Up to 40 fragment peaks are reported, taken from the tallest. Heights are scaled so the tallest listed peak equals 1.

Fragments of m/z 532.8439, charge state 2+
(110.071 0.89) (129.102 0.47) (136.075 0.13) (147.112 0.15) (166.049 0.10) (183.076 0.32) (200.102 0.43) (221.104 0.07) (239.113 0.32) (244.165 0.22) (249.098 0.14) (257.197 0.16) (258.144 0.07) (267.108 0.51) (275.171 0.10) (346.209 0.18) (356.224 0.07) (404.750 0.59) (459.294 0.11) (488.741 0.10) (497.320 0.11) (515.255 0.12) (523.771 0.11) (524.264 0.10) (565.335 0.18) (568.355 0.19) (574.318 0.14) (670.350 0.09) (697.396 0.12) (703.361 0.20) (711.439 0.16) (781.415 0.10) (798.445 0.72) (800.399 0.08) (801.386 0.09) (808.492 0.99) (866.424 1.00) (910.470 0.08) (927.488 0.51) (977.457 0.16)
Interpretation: KKPPGSLLPK
Chance of being right: 90%
Modifications: none; Formula: C50H89N13O12; Share of listed intensity explained: 31%; Bond coverage: 4 of 9; Protein match: Acyl-CoA dehydrogenase family member 11 (ACAD11, Q709F0); Location: 71-80; Protein's organism: Homo sapiens; Stretches of unproven order: P4-L8
Ion assignments:
(110.071 0.89)(?) (129.102 0.47)(y1-18) (136.075 0.13)(?) (147.112 0.15)(y1) (166.049 0.10)(?) (183.076 0.32)(?) (200.102 0.43)(?) (221.104 0.07)(?) (239.113 0.32)(?) (244.165 0.22)(y2) (249.098 0.14)(?) (257.197 0.16)(b2) (258.144 0.07)(internal GSL) (267.108 0.51)(?) (275.171 0.10)(?) (346.209 0.18)(b7-17^2) (356.224 0.07)(y7^2) (404.750 0.59)(y8^2) (459.294 0.11)(?) (488.741 0.10)(?) (497.320 0.11)(?) (515.255 0.12)(?) (523.771 0.11)(?) (524.264 0.10)(?) (565.335 0.18)(internal PPGSLL) (568.355 0.19)(?) (574.318 0.14)(?) (670.350 0.09)(?) (697.396 0.12)(?) (703.361 0.20)(?) (711.439 0.16)(y7) (781.415 0.10)(?) (798.445 0.72)(?) (800.399 0.08)(?) (801.386 0.09)(?) (808.492 0.99)(y8) (866.424 1.00)(?) (910.470 0.08)(?) (927.488 0.51)(?) (977.457 0.16)(?)
Likely co-fragmented peptide: AQYEDIAQK (2+), giving b2 200.102, y2 275.171, y4 459.294, y5 574.318, y6 703.361, y7 866.424

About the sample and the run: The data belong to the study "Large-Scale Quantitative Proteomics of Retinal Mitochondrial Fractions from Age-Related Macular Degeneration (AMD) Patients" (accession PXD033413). The sample is from Homo sapiens. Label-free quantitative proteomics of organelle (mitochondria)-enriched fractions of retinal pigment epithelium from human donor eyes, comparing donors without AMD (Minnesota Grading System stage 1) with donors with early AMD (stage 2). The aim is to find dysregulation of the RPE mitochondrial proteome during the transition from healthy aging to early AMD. Sample details: material: retinal pigment epithelium, organelle-enriched fraction; clinical group: early AMD (Minnesota Grading System stage 2). The proteins had been digested by trypsin. The instrument was Orbitrap Fusion Lumos.